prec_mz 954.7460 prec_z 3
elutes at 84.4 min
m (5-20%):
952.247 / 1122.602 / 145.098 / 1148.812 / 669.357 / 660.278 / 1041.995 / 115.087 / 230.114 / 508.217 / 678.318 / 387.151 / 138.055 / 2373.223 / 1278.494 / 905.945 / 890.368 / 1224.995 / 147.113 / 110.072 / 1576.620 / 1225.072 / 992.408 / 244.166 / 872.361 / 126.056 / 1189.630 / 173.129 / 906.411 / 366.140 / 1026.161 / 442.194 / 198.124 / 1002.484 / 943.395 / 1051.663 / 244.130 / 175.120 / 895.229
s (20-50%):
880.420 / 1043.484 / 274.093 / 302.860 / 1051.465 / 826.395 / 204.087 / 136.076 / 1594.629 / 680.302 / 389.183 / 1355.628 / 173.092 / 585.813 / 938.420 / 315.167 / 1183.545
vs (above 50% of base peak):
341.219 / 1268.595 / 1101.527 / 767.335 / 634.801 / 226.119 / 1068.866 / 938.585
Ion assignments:
y1: 147.113
y2: 244.166
y3: 341.219
y4: 508.217
y6: 680.302
y7: 767.335
y8: 880.420
y9: 1043.484
y11: 1268.595
y11^2: 634.801
y12: 1355.628
y12^2: 678.318
b4: 315.167
b7: 660.278
b9: 890.368
b13: 1278.494
b16: 1594.629
y7-98: 669.357
y11-98^2: 585.813
b9-18: 872.361
b10-18: 943.395
b16-18: 1576.620
internal-AT-28: 145.098
internal-AT: 173.092
internal-PQ-28: 198.124
internal-PQ: 226.119
internal-QT: 230.114
internal-PQY: 389.183
Y immonium: 136.076
Top candidate: GGSLGC(cam)QTEADSDTQSPQYLSATS(ph)PPK (98%)
Modifications: carbamidomethylation on C6 and phosphorylation on S24
Formula: C114H181N32O50PS
Calculated monoisotopic mass: 2861.2063 Da
Precursor error: +3.5 ppm
Intensity explained: 53%
Neutral mass: 2861.216 Da
Order not shown by the fragments: G1-L4, G5-Q7, T8-E9, A10-D13, T14-Q15, P17-Q18, A22-T23

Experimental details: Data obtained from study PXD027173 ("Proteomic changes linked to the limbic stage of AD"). The sample comes from Homo sapiens. Sample conditions: material: brain tissue, entorhinal cortex; clinical group: Alzheimer's disease (Braak stage III-IV); extract: Fe(III)-IMAC phosphopeptide enrichment. The proteins were cleaved with trypsin. MS instrument: Q Exactive HF | fragmentation: HCD.